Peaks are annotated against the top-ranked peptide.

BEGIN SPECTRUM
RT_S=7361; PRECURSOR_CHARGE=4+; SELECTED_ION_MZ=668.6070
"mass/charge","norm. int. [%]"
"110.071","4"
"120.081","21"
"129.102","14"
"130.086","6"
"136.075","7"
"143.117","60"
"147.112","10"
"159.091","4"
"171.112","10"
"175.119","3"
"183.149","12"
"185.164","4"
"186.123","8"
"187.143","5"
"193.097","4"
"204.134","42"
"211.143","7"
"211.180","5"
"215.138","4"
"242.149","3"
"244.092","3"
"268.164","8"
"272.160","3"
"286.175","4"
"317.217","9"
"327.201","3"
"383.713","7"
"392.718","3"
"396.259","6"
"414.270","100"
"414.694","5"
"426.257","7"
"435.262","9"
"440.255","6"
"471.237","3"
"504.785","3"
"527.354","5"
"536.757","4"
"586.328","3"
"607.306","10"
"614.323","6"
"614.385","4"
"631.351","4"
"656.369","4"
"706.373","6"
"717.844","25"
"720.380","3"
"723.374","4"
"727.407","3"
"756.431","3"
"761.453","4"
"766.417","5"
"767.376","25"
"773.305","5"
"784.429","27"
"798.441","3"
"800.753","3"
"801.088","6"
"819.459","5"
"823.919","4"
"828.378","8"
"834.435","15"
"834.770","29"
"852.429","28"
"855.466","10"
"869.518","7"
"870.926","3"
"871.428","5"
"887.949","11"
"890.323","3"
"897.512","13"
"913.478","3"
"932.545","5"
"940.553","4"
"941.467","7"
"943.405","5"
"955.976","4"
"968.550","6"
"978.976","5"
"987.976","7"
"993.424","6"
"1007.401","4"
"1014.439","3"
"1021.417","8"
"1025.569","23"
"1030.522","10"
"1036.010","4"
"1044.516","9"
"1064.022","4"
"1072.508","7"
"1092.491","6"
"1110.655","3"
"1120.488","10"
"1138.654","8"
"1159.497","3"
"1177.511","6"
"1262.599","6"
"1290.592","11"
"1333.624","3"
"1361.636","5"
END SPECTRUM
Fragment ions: y4 = 414.270, a2 = 143.117, y2 = 204.134, y23^3+ 13C = 834.770, y16^2+ = 852.429, b7 = 784.429, y13^2+ = 717.844, y14^2+ = 767.376, b10 = 1025.569, Imm-F = 120.081, y23^3+ = 834.435, y1-H2O = 129.102, b8 = 897.512, int IP-CO = 183.149, y17^2+ = 887.949, b2 = 171.112, y1 = 147.112, y3 = 317.217, y2-H2O = 186.123, b11 = 1138.654, int PLG = 268.164, int IP = 211.143, a8 = 869.518, b7-H2O^2+ = 383.713, y4-H2O = 396.259, b9 = 968.550, y1-NH3 = 130.086, y22^3+ 13C = 801.088, b8-H2O^2+ = 440.255, b7-H2O = 766.417, int LT-CO = 187.143, y5 = 527.354, y7 = 761.453, y15^2+ = 823.919, y6 = 614.385, b6 = 656.369, int LT = 215.138, b20-H2O^2+ = 1064.022, b18^2+ = 955.976, a9 = 940.553, a7 = 756.431, a11 = 1110.655, int DQ = 244.092, b3 = 272.160, y22^3+ = 800.753, int GLVG = 327.201, int QL = 242.149, b7^2+ = 392.718
Best match: GLTIRDQLAGLVGDRDDDFSIPLGK, secure
PTMs: none | Bond coverage: 16 of 24 | Protein: (thale cress) hypothetical protein (At2g42975, A0A178VND4) | Position in protein: 99-123 | Neutral mass: 2670.399 Da

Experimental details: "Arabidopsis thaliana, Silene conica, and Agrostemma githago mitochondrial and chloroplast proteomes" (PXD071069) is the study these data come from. Conditions of this sample: organism: Arabidopsis thaliana; strain: Col-0; material: purified chloroplasts from rosette leaves; time: about 9 weeks after sowing; medium: potting mix, short day (10 h light); extract: PreOmics iST lysis, S-trap tryptic digest. The protease here was trypsin. Setup: Q Exactive HF, HCD.